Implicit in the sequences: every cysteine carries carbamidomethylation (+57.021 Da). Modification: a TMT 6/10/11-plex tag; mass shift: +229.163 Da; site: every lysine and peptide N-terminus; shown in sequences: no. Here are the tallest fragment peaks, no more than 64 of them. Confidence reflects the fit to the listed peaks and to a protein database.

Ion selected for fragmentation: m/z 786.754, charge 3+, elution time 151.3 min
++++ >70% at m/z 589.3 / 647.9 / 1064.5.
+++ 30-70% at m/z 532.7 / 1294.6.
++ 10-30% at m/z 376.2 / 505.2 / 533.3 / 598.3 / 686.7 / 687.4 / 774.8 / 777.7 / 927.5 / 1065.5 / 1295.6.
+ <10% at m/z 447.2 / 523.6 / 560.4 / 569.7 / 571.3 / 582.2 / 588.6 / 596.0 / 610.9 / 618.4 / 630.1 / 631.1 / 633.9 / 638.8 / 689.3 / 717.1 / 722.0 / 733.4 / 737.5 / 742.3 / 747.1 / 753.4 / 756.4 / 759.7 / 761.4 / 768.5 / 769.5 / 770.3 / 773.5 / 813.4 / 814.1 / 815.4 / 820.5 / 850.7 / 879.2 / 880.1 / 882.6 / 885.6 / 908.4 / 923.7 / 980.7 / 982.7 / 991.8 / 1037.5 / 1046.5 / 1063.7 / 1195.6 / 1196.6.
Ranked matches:
1) VTTETFETGVPFSDLEK | 0.99
Monoisotopic mass: 2357.2408 Da | Explained intensity: 72% | Bonds covered: 11 of 16 | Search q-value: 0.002 | Measured neutral mass: 2357.240 Da | Peptide ends: one end was not made by the enzyme
Annotated peaks: 376.2: y1+, 505.2: y2+, 618.4: y3+, 733.4: y4+, 820.5: y5+, 1064.5: y7+, 532.7: y7++, 582.2: y8++, 610.9: y9++, 761.4: b5+, 908.4: b6+, 1037.5: b7+, 569.7: b8++, 1195.6: b9+, 598.3: b9++, 1294.6: b10+, 647.9: b10++, 813.4: b13++, 927.5: b15++, 589.3: b9-H2O++, 687.4: b11-H2O++, 1065.5: y7+ 13C, 1196.6: b9+ 13C, 1295.6: b10+ 13C

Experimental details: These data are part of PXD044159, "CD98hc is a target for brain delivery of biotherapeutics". Sample source (organism): Homo sapiens. Protein digestion was performed with trypsin. Acquisition: CID on Orbitrap Fusion. Low-resolution MS/MS; allow 0.5 m/z on fragment masses.